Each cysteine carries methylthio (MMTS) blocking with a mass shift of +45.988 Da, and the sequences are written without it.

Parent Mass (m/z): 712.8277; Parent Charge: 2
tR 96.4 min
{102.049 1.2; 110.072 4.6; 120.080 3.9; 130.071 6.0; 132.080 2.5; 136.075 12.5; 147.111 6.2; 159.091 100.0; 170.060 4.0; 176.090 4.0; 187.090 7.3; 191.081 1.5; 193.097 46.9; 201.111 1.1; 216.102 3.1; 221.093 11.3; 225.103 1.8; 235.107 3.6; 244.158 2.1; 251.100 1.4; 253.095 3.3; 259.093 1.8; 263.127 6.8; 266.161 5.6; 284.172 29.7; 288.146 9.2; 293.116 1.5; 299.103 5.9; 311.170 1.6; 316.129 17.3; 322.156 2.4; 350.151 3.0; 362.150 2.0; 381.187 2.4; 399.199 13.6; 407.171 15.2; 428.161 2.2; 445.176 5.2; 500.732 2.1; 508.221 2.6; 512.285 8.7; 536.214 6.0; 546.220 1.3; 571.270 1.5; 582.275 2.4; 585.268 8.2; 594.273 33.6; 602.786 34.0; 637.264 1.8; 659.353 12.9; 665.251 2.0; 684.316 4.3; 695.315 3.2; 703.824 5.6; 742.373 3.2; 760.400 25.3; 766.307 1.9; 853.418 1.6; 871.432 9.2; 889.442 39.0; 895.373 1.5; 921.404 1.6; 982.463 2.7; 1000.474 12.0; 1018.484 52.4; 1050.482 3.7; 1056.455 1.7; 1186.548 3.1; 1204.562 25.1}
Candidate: GYWEETFLDHK
Confidence: firm, 99%
Chemical formula: C67H89N15O20
Theoretical neutral mass: 1423.6408 Da
Mass error: +0.0 ppm
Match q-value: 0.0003
From protein: Gal_mutarotas_2 domain-containing protein (HPBE_LOCUS12778, A0A3P7Z0W7)
Location: 100-110
Neutral mass: 1423.641 Da
Order not shown by the fragments: none
Labelled peaks: 110.072 imm. H, 120.080 imm. F, 136.075 imm. Y, 147.111 y(1), 159.091 imm. W, 193.097 a(2), 221.093 b(2), 253.095 internal-DH, 259.093 internal-EE, 266.161 y(2)-H2O, 284.172 y(2), 316.129 internal-WE, 322.156 internal-YW-CO, 350.151 internal-YW, 381.187 y(3)-H2O, 399.199 y(3), 407.171 b(3), 508.221 a(4), 512.285 y(4), 536.214 b(4), 546.220 internal-WEET, 594.273 y(9)-NH3++, 602.786 y(9)++, 637.264 a(5), 659.353 y(5), 665.251 b(5), 684.316 y(10)++, 703.824 prec-H2O++, 760.400 y(6), 766.307 b(6), 871.432 y(7)-H2O, 889.442 y(7), 1000.474 y(8)-H2O, 1018.484 y(8), 1186.548 y(9)-H2O, 1204.562 y(9)

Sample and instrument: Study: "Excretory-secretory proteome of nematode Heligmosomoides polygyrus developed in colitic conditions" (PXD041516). This sample is of Heligmosomoides polygyrus bakeri origin. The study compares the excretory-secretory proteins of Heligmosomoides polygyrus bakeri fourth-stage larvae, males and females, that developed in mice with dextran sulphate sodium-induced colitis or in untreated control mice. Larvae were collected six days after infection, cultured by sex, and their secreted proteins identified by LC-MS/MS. Peptides were generated by digestion with trypsin. Instrument of acquisition: LTQ Orbitrap Elite.